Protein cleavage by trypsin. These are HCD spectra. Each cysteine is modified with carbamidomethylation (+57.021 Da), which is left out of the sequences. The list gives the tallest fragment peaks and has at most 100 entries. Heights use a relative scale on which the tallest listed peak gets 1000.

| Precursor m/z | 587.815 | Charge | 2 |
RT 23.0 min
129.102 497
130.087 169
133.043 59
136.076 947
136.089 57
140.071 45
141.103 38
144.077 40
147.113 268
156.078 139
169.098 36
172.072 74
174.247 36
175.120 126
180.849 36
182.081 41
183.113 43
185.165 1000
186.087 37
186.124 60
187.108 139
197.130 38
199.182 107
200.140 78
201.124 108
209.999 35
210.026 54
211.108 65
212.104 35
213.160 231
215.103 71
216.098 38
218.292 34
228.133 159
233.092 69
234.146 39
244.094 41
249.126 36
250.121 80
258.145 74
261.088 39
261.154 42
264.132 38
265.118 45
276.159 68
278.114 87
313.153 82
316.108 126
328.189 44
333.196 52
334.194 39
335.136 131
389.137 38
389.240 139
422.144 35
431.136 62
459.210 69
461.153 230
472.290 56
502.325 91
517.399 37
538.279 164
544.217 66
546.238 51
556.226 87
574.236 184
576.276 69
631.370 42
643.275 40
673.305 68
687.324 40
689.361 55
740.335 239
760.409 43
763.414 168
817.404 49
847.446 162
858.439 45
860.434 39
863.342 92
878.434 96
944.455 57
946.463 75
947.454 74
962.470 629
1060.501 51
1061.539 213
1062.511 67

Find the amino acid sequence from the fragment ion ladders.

Precursor: m/z 587.815; charge: 2+; neutral mass: 1173.615 Da.

Series: y; read from: C-terminus; start: water plus a proton (19.018):
y1 147.113: +128.095 = K
y2 276.159: +129.046 = E
y3 389.240: +113.081 = L/I
y4 502.325: +113.085 = L/I
y5 631.370: +129.045 = E
y6 760.409: +129.039 = E
y7 847.446: +87.037 = S
y8 962.470: +115.024 = D
y9 1061.539: +99.069 = V
Step from the last y ion to MH+: 113.08 = L/I

b series (read from the N-terminus; start 1.007, a proton):
b2 213.160: +212.153 = perhaps L/I + V (order unknown)
b3 328.189: +115.029 = D
b(n) 673.305: +345.116 = residues left unassigned

Matched peptide: IVDSEEIIEK. Calculated mass: 1173.613 Da. The ladders do not distinguish L from I.

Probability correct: 99%
Explained peaks:
| m/z | ion |
|---|---|
| 129.102 | y1-18 |
| 130.087 | y1-17 |
| 147.113 | y1 |
| 185.165 | a2 |
| 213.160 | b2 |
| 258.145 | y2-18 |
| 276.159 | y2 |
| 328.189 | b3 |
| 389.240 | y3 |
| 459.210 | int(SEEI) |
| 461.153 | int(DSEE) |
| 502.325 | y4 |
| 631.370 | y5 |
| 673.305 | b6 |
| 760.409 | y6 |
| 847.446 | y7 |
| 944.455 | y8-18 |
| 962.470 | y8 |
| 1061.539 | y9 |